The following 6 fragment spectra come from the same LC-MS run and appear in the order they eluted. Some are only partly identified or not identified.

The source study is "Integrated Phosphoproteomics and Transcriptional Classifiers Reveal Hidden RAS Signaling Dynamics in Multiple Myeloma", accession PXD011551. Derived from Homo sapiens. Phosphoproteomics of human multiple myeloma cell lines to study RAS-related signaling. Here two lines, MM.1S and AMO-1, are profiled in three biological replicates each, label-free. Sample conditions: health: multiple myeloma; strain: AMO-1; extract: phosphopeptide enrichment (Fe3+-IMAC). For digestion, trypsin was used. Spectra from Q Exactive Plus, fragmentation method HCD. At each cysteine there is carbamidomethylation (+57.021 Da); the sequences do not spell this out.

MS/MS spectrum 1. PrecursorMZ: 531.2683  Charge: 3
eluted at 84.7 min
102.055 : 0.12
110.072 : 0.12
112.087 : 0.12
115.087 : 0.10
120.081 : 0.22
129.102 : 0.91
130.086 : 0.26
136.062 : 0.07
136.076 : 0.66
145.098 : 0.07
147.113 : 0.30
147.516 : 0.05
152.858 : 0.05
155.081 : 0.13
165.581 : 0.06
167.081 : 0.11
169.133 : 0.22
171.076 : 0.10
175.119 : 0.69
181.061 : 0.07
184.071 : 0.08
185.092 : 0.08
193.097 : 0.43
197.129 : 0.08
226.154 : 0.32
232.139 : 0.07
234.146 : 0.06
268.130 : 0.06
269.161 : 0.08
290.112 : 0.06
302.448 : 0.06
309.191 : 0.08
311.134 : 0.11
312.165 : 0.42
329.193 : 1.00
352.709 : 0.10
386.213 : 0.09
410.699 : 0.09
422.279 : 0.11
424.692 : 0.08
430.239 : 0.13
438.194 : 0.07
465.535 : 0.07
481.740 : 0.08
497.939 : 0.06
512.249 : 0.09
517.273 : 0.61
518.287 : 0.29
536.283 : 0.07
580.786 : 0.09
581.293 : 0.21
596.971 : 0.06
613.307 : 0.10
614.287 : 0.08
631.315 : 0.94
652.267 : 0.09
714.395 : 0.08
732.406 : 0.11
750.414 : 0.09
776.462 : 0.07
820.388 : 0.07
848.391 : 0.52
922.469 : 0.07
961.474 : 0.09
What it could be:
#1 SGTT(+79.97)PKPVINSTPGR (possible)
#2 S(+79.97)GTTPKPVINSTPGR (unlikely)
#3 SGT(+79.97)TPKPVINSTPGR (unlikely)
These differ only in where the modification sits.
Neutral mass: 1590.783 Da
Identified fragments (best match): 175.119 -> y1 | 232.139 -> y2 | 329.193 -> y3 | 430.239 -> y4 | 517.273 -> y5 | 631.315 -> y6 | 652.267 -> b6 | 848.391 -> b8 | 961.474 -> b9 | 312.165 -> y3-NH3 | 613.307 -> y6-H2O | 614.287 -> y6-NH3 | 750.414 -> b8-H3PO4 | 155.081 -> internal PG | 169.133 -> internal PV-CO | 197.129 -> internal PV | 226.154 -> internal PK | 422.279 -> internal PKPV | 112.087 -> imm R-NH3

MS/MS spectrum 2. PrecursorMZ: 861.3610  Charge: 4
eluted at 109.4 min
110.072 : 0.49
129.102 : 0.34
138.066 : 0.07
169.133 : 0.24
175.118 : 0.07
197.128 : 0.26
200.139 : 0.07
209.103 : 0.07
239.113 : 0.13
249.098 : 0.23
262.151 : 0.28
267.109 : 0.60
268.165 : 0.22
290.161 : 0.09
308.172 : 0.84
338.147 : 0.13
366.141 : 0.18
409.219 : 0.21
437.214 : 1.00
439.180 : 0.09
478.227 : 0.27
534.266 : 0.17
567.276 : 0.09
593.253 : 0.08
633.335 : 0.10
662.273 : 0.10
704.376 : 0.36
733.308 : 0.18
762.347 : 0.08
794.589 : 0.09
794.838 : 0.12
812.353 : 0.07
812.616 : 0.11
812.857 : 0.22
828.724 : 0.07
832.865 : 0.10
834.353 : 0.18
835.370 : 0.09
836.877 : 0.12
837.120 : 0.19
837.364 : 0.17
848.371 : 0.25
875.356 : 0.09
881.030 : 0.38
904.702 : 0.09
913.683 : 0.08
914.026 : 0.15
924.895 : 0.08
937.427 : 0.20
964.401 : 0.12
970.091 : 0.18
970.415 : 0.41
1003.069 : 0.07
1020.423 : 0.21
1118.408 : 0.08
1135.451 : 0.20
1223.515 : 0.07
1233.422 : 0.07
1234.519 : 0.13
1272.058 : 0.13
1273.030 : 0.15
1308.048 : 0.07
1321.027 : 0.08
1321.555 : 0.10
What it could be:
#1 VAHEPVAPPEDKES(+79.97)ESEAKVDGETAS(+79.97)DSESR (likely)
#2 VAHEPVAPPEDKESES(+79.97)EAKVDGETAS(+79.97)DSESR (unlikely)
These differ only in where the modification sits.
Neutral mass: 3441.415 Da
Identified fragments (best match): 175.118 -> y1 | 262.151 -> y2 | 478.227 -> y4 | 593.253 -> y5 | 1118.408 -> y10 | 1233.422 -> y11 | 913.683 -> y24+++ | 308.172 -> b3 | 437.214 -> b4 | 534.266 -> b5 | 633.335 -> b6 | 704.376 -> b7 | 848.371 -> b15++ | 662.273 -> y6-H3PO4 | 733.308 -> y7-H3PO4 | 834.353 -> y8-H3PO4 | 1020.423 -> y10-H3PO4 | 1135.451 -> y11-H3PO4 | 1234.519 -> y12-H3PO4 | 1321.027 -> y24-H3PO4++ | 290.161 -> b3-H2O | 409.219 -> a4 | 836.877 -> precursor-H3PO4++++ | 169.133 -> internal PV-CO | 197.128 -> internal PV | 200.139 -> internal AK | 209.103 -> internal AH | 239.113 -> internal HE-CO | 249.098 -> internal HE-H2O | 267.109 -> internal HE | 268.165 -> internal PVA | 338.147 -> internal AHE | 439.180 -> internal PPED | 567.276 -> internal PPEDK | 110.072 -> imm H

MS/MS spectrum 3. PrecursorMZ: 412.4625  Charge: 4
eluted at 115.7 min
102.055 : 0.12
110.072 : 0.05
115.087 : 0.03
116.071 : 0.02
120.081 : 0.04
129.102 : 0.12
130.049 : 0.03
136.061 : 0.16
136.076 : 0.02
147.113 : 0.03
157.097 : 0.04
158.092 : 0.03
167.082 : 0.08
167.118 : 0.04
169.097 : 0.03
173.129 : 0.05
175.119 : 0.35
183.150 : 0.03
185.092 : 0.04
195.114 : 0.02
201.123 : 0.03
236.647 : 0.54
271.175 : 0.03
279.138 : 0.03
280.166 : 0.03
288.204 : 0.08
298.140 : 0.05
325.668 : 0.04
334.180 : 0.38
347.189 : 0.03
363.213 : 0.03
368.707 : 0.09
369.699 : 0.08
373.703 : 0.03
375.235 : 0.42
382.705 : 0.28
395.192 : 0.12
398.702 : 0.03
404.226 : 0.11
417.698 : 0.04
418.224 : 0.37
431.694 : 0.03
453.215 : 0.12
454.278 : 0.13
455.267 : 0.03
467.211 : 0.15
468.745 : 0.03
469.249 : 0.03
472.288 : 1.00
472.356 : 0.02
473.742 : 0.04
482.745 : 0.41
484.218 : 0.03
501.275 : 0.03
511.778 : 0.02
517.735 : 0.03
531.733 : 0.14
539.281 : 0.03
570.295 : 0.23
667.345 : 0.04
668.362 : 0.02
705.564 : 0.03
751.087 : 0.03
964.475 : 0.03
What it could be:
#1 KRSES(+79.97)PPAELPSLR (confident)
Neutral mass: 1645.821 Da; Order not fixed by the main ion series: K1-E4, S5-P7
Identified fragments: 175.119 -> y1 | 288.204 -> y2 | 375.235 -> y3 | 472.288 -> y4 | 236.647 -> y4++ | 501.275 -> b4 | 431.694 -> b7++ | 467.211 -> b8++ | 531.733 -> b9++ | 158.092 -> y1-NH3 | 271.175 -> y2-NH3 | 454.278 -> y4-H2O | 570.295 -> b5-H3PO4 | 334.180 -> b6-H3PO4++ | 382.705 -> b7-H3PO4++ | 418.224 -> b8-H3PO4++ | 482.745 -> b9-H3PO4++ | 157.097 -> internal PS-CO | 167.082 -> internal PS-H2O | 167.118 -> internal PP-CO | 169.097 -> internal PA | 173.129 -> internal SL-CO | 185.092 -> internal PS | 195.114 -> internal PP | 201.123 -> internal SL | 298.140 -> internal PAE | 395.192 -> internal PPAE | 102.055 -> imm E

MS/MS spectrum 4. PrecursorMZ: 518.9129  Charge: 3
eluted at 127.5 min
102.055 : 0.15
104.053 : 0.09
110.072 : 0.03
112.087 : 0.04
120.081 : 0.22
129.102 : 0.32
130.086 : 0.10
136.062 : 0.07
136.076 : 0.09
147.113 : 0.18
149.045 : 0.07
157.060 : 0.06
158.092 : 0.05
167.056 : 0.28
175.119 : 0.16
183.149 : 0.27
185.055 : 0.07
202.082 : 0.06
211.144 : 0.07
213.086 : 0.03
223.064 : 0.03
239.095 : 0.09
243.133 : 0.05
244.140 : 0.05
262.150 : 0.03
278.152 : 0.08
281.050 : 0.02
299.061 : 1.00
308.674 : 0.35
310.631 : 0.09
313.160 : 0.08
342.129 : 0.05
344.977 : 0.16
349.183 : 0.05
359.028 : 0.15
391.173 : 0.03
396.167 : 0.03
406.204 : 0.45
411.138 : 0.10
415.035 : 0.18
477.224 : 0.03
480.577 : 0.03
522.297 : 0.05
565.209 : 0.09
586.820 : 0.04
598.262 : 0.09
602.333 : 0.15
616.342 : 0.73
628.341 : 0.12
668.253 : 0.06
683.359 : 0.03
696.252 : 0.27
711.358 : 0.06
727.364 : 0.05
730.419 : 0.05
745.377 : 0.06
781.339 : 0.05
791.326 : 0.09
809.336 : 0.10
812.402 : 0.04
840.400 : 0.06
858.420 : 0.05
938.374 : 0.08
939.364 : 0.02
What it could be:
#1 SNT(+79.97)EEALKGGPLMK (probable)
Neutral mass: 1553.717 Da; Order not fixed by the main ion series: S1-N2, E5-L7, G9-L12
Identified fragments: 147.113 -> y1 | 278.152 -> y2 | 602.333 -> y6 | 730.419 -> y7 | 522.297 -> y10++ | 586.820 -> y11++ | 202.082 -> b2 | 129.102 -> y1-H2O | 130.086 -> y1-NH3 | 628.341 -> y12-H3PO4++ | 185.055 -> b2-NH3 | 102.055 -> imm E | 104.053 -> imm M

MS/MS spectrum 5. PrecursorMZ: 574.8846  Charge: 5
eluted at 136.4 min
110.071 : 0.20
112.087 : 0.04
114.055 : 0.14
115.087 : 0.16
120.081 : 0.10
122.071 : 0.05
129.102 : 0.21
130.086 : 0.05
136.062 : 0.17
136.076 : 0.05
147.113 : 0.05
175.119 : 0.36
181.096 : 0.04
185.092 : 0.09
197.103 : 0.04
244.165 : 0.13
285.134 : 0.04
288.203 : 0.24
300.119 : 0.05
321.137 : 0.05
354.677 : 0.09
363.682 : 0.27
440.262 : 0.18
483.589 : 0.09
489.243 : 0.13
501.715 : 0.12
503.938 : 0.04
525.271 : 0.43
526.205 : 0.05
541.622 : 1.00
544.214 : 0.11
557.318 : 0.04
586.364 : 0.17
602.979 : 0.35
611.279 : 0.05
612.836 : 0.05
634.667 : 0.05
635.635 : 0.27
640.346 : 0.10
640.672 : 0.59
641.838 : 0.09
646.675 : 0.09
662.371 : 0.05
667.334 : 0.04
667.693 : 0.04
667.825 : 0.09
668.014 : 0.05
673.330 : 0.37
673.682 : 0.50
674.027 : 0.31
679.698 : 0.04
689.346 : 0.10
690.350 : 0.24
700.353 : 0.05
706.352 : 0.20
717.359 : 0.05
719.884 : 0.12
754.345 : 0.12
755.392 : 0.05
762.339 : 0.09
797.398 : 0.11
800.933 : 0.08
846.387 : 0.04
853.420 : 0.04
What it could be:
#1 GDFHSPIVLGRPPNTEDRES(+79.97)PSVKR (likely)
#2 GDFHSPIVLGRPPNT(+79.97)EDRESPSVKR (unlikely)
These differ only in where the modification sits.
Neutral mass: 2869.387 Da
Identified fragments (best match): 175.119 -> y1 | 586.364 -> y5 | 846.387 -> y14++ | 635.635 -> y16+++ | 673.330 -> y17+++ | 706.352 -> y18+++ | 544.214 -> b5 | 321.137 -> b6++ | 754.345 -> b7 | 853.420 -> b8 | 762.339 -> b20+++ | 700.353 -> y12-H3PO4++ | 797.398 -> y14-H3PO4++ | 526.205 -> b5-H2O | 110.071 -> imm H | 112.087 -> imm R-NH3 | 120.081 -> imm F

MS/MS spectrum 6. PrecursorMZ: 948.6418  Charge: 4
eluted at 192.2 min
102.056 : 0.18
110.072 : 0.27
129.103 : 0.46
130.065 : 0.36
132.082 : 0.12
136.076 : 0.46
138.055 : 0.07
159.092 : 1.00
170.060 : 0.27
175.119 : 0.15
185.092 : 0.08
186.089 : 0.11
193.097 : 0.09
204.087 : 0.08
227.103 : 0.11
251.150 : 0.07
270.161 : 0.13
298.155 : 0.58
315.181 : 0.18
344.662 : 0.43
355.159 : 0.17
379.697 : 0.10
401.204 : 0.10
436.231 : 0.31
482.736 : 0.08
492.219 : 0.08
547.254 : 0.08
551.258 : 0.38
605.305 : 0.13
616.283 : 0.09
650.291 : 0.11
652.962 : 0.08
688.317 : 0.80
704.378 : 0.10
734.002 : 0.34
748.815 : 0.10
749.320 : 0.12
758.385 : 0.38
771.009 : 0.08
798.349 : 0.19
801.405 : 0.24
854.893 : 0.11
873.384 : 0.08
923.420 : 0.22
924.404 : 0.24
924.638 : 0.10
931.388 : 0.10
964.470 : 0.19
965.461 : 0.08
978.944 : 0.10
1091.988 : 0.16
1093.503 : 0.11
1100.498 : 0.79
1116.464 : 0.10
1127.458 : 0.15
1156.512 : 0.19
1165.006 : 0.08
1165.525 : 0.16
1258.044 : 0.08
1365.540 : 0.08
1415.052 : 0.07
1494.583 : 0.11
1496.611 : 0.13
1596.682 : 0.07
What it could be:
#1 WKGYDS(+79.97)EDDTWEPEQHLVNCEEYIHDFNR (likely)
#2 WKGYDSEDDT(+79.97)WEPEQHLVNCEEYIHDFNR (unlikely)
These differ only in where the modification sits.
Neutral mass: 3790.538 Da
Identified fragments (best match): 175.119 -> y1 | 436.231 -> y3 | 551.258 -> y4 | 688.317 -> y5 | 344.662 -> y5++ | 801.405 -> y6 | 401.204 -> y6++ | 964.470 -> y7 | 482.736 -> y7++ | 1093.503 -> y8 | 547.254 -> y8++ | 1496.611 -> y11 | 748.815 -> y11++ | 798.349 -> y12++ | 854.893 -> y13++ | 923.420 -> y14++ | 1100.498 -> y17++ | 734.002 -> y17+++ | 315.181 -> b2 | 650.291 -> b5 | 978.944 -> y15-NH3++ | 1091.988 -> y17-NH3++ | 298.155 -> b2-NH3 | 1365.540 -> b11-H3PO4 | 1494.583 -> b12-H3PO4 | 227.103 -> internal EP | 251.150 -> internal HL | 355.159 -> internal PEQ | 492.219 -> internal PEQH | 605.305 -> internal PEQHL | 704.378 -> internal PEQHLV | 102.056 -> imm E | 110.072 -> imm H | 136.076 -> imm Y | 159.092 -> imm W | 749.320 -> y11++ isotope